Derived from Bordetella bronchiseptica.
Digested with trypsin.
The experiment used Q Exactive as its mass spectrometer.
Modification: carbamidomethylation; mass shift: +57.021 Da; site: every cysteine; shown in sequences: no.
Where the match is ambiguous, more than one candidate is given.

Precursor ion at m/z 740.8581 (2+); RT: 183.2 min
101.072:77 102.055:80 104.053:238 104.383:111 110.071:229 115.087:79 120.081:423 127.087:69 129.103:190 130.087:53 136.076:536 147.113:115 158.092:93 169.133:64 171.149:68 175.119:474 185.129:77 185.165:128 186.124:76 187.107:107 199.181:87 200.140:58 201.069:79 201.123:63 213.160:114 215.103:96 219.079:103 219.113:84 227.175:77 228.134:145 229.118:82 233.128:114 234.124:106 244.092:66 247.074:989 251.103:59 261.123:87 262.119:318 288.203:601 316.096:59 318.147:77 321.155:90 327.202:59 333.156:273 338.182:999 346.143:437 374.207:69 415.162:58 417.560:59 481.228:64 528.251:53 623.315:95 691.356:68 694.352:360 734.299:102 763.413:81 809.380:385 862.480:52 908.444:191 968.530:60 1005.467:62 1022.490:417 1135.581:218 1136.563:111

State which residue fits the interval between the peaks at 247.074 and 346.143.
It works out to 99.069, which fits valine (V) (residue mass 99.068).

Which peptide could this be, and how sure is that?
MDVLNVDAGIDYR
How sure: confident, 99%
Next best: none found

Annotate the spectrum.
175.119 (y1); 338.182 (y2); 623.315 (y5); 694.352 (y6); 809.380 (y7); 908.444 (y8); 1022.490 (y9); 1135.581 (y10); 247.074 (b2); 346.143 (b3); 158.092 (y1-NH3); 321.155 (y2-NH3); 1005.467 (y9-NH3); 219.079 (a2); 318.147 (a3); 185.165 (internal VL-CO); 187.107 (internal DV-CO); 200.140 (internal LN-CO); 201.123 (internal ID-CO); 213.160 (internal VL); 215.103 (internal DV); 228.134 (internal LN); 229.118 (internal ID); 244.092 (internal DAG); 327.202 (internal VLN); 104.053 (Imm-M); 136.076 (Imm-Y)